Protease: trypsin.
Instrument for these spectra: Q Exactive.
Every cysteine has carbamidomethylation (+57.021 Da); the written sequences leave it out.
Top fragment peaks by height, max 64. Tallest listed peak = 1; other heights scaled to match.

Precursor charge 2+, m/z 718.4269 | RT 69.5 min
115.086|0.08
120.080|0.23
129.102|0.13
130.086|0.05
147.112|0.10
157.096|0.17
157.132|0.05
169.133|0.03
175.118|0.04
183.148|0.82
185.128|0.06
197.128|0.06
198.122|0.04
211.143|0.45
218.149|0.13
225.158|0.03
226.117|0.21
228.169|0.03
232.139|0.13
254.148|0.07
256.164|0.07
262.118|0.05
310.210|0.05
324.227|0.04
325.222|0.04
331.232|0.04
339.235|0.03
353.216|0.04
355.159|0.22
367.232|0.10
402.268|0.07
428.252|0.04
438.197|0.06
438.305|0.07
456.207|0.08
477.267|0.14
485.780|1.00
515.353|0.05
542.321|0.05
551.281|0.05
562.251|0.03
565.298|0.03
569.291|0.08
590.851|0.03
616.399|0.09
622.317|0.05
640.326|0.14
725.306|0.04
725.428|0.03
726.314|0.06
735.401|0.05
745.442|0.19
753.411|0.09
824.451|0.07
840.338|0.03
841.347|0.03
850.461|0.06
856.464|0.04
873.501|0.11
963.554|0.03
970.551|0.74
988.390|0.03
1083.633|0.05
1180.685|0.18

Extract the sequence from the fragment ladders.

The precursor, m/z 718.4269 with charge state 2+, has neutral mass 1434.839 Da.

y series, reading in from the C-terminus, initial value water plus a proton (19.018):
y1 147.112: +128.094 = K
y2 218.149: +71.037 = A
y3 331.232: +113.083 = L/I
y4 402.268: +71.036 = A
y5 515.353: +113.085 = L/I
y6 616.399: +101.046 = T
y7 745.442: +129.043 = E
y8 873.501: +128.059 = Q
y9 970.551: +97.050 = P
y10 1083.633: +113.082 = L/I
y11 1180.685: +97.052 = P
Gap between the last y ion and the whole peptide (MH+): 255.16 = possibly R + V

b ladder as read from the N-terminus, with a proton (1.007) as the base:
b ion 157.096: +156.089 = possibly R, or G + V
b ion 256.164: +99.068 = V
b ion 353.216: +97.052 = P

Combined: [156.089]VPLPQETLALAK. These steps give only the mass of each gap. Mass does not tell L from I, so L stands for either.

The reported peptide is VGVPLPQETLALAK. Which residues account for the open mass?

156.089 = VG (calculated 156.090)
Calculated mass 1434.845 Da; observed 1434.839 Da.

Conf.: high
Peak assignments: 485.780 [y9(2+)], 183.148 [internal PL-CO], 970.551 [y9], 211.143 [internal PL], 355.159 [internal PQE], 226.117 [internal PQ], 745.442 [y7], 1180.685 [y11], 157.096 [b2], 640.326 [internal PQETLA], 477.267 [y9-NH3(2+)], 129.102 [a2], 218.149 [y2], 873.501 [y8], 367.232 [internal GVPL], 147.112 [y1], 616.399 [y6], 569.291 [internal PQETL], 456.207 [internal PQET], 256.164 [b3], 402.268 [y4], 254.148 [internal GVP], 185.128 [internal LA], 197.128 [internal VP], 310.210 [internal VPL], 157.132 [internal LA-CO], 542.321 [y10(2+)], 130.086 [y1-NH3], 515.353 [y5], 1083.633 [y10], 325.222 [a4], 353.216 [b4], 331.232 [y3], 198.122 [internal PQ-CO], 428.252 [y8-H2O(2+)], 228.169 [a3], 590.851 [y11(2+)], 169.133 [internal VP-CO], 565.298 [internal PLPQE]